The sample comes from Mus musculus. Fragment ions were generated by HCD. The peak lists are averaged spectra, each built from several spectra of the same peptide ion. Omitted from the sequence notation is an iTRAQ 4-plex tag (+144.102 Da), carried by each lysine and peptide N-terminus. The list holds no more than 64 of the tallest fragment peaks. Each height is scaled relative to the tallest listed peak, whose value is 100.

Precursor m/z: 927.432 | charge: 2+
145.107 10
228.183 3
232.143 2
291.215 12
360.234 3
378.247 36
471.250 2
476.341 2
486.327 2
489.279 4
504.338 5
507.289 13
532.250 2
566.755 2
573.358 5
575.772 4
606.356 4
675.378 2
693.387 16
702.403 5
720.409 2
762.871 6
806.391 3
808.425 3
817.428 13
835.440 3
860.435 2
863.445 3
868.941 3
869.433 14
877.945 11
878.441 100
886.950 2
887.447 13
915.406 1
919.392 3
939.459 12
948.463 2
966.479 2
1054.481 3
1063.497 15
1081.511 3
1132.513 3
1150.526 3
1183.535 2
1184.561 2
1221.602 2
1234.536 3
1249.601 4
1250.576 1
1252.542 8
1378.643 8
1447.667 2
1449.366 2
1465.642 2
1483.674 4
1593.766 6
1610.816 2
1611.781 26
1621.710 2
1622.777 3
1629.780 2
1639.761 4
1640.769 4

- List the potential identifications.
  SKS(ph)EDMDSVESK
Match confidence: 0.99
Also possible: none found

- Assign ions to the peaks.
  291.215  y1
378.247  y2
507.289  y3
606.356  y4
693.387  y5
808.425  y6
939.459  y7
1054.481  y8
1183.535  y9
232.143  b1
504.338  b2
915.406  b5
360.234  y2-H2O
489.279  y3-H2O
675.378  y5-H2O
1252.542  y10-H3PO4
762.871  y11-H3PO4²⁺
486.327  b2-H2O
573.358  b3-H3PO4
702.403  b4-H3PO4
817.428  b5-H3PO4
948.463  b6-H3PO4
1063.497  b7-H3PO4
532.250  b7-H3PO4²⁺
1150.526  b8-H3PO4
575.772  b8-H3PO4²⁺
1249.601  b9-H3PO4
1378.643  b10-H3PO4
476.341  a2
878.441  prec-H3PO4²⁺
145.107  cleaved tag